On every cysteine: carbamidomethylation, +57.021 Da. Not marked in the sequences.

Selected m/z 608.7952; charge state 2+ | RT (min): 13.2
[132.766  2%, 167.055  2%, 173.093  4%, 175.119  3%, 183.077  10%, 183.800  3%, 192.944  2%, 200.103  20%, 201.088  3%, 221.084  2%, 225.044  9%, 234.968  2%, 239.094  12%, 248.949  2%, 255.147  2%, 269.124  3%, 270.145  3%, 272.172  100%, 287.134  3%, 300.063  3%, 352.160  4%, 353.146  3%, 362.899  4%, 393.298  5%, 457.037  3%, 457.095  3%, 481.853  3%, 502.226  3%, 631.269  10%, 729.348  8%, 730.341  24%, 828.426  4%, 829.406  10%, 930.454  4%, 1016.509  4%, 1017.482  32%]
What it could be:
#1 AQSTVVQ(+0.98)DDPR	confident
Modified residues: deamidation on Q7 | Formula: C49H81N15O21 | Intensity explained: 72% | Bonds covered: 8 of 10 | Neutral mass: 1215.576 Da
Fragment annotation:
- y1+, 175.119
- b2-NH3+, 183.077
- b2+, 200.103
- y2-NH3+, 255.147
- b3-H2O+, 269.124
- y2+, 272.172
- b3+, 287.134
- y4+, 502.226
- y5+, 631.269
- y6+, 730.341
- y7+, 829.406
- y8+, 930.454
- y9+, 1017.482

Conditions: Organism of origin: Homo sapiens. MS/MS fragmentation: HCD.